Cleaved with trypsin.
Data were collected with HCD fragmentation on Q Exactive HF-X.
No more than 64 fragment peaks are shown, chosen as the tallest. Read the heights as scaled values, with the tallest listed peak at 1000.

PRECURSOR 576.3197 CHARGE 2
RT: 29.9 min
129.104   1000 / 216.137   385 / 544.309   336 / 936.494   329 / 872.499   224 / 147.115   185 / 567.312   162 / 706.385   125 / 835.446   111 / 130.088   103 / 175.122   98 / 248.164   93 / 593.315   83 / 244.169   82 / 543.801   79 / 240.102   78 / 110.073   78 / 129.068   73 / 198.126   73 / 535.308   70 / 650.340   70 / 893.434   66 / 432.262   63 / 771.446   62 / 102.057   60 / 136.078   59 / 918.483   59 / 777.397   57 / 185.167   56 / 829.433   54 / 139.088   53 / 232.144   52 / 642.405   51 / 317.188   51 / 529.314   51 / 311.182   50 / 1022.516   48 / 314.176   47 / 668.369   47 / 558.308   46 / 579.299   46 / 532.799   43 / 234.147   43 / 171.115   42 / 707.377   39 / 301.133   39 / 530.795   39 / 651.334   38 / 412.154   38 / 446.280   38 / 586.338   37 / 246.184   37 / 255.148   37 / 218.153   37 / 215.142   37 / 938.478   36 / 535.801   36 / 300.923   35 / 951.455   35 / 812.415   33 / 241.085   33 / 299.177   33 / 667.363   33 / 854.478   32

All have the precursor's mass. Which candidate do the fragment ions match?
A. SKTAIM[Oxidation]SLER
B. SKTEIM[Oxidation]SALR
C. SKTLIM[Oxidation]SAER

SKTEIM[Oxidation]SALR, listed as B.

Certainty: 99%
Peak identities: 175.122 y1; 446.280 y4; 593.315 y5; 835.446 y7; 936.494 y8; 532.799 y9²⁺; 216.137 b2; 317.188 b3; 529.314 y5-CH4SO; 642.405 y6-CH4SO; 771.446 y7-CH4SO; 872.499 y8-CH4SO; 918.483 y8-H2O; 198.126 b2-H2O; 299.177 b3-H2O; 567.312 precursor-H2O²⁺; 102.057 Imm-E